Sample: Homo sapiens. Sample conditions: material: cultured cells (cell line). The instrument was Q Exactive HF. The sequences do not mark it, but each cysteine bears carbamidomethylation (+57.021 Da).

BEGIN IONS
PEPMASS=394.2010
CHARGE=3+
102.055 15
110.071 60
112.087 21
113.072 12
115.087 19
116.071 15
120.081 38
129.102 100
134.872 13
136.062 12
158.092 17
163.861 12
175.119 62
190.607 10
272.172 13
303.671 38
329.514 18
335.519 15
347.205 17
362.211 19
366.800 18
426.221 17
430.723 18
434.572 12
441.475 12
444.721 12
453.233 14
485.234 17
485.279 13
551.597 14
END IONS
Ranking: no confident match
Precursor neutral mass: 1179.581 Da